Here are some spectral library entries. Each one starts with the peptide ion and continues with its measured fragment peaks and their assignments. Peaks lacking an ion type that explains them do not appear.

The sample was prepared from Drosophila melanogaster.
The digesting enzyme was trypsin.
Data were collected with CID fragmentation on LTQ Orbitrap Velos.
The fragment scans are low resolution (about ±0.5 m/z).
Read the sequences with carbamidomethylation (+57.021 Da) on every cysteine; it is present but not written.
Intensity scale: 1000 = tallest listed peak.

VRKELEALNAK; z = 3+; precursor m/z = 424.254
m=332.46 h=169 y3;
m=378.51 h=202 b6^2;
m=384.44 h=180 b3;
m=445.47 h=309 y4;
m=446.49 h=125 y4 M+1;
m=470.63 h=232 b8^2;
m=513.28 h=377 b4;
m=516.47 h=1000 y5;
m=517.48 h=312 y5 M+1;
m=527.77 h=344 b9^2;
m=563.07 h=253 b10^2;
m=645.52 h=302 y6
Chance of being right: 98%

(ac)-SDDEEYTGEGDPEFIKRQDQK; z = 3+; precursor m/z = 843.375
m=342.14 h=54 b3-18;
m=360.19 h=91 b3;
m=471.26 h=55 b4-18;
m=489.20 h=128 b4;
m=600.11 h=64 b5-18;
m=618.17 h=182 b5;
m=645.09 h=1000 y10^2;
m=730.76 h=306 y12^2;
m=795.57 h=102 y13^2;
m=802.64 h=68 y6;
m=874.79 h=864 y15^2;
m=882.41 h=98 b7;
m=956.25 h=718 y16^2;
m=1020.77 h=341 y17^2;
m=1127.75 h=216 b19^2;
m=1142.68 h=118 y19^2;
m=1288.73 h=110 y10
Chance of being right: 99%

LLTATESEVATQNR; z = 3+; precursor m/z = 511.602
m=227.26 h=94 b2;
m=414.30 h=80 b8-18^2;
m=417.32 h=129 y3;
m=452.77 h=96 y8^2;
m=517.42 h=132 y9^2;
m=518.26 h=301 y4;
m=558.91 h=282 b11^2 or y10-18^2;
m=571.33 h=284 y5-18;
m=589.37 h=407 y5;
m=645.01 h=1000 y12-18^2;
m=653.96 h=261 y12^2;
m=670.37 h=125 y6-18;
m=688.47 h=71 y6;
m=845.48 h=163 b8
Chance of being right: 99%

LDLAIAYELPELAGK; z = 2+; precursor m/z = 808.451
m=275.19 h=64 y3;
m=342.32 h=69 b3;
m=413.39 h=167 b4;
m=498.43 h=111 a5;
m=526.42 h=237 b5;
m=527.45 h=81 b5 M+1;
m=579.42 h=62 b6-18;
m=597.52 h=270 b6;
m=598.46 h=76 b6 M+1;
m=614.42 h=1000 y6;
m=615.47 h=397 y6 M+1;
m=694.81 h=83 y13^2;
m=727.52 h=508 y7;
m=728.53 h=303 y7 M+1;
m=760.51 h=180 b7;
m=761.49 h=81 b7 M+1;
m=856.59 h=513 y8;
m=857.57 h=199 y8 M+1;
m=861.59 h=70 a8;
m=871.40 h=70 b8-18;
m=889.56 h=379 b8;
m=890.61 h=192 b8 M+1;
m=1002.61 h=410 b9;
m=1003.63 h=304 b9 M+1;
m=1019.58 h=778 y9;
m=1020.62 h=550 y9 M+1;
m=1090.65 h=880 y10;
m=1091.69 h=602 y10 M+1;
m=1203.68 h=203 y11;
m=1204.70 h=134 y11 M+1;
m=1412.80 h=117 b13;
m=1413.83 h=61 b13 M+1
Chance of being right: 99%

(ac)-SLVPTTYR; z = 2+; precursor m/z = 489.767
m=175.18 h=27 y1;
m=225.13 h=104 b2-18;
m=243.12 h=98 b2;
m=314.32 h=76 a3;
m=342.35 h=308 b3;
m=623.44 h=24 b6-18;
m=637.42 h=1000 y5;
m=638.47 h=35 y5 M+1
Chance of being right: 99%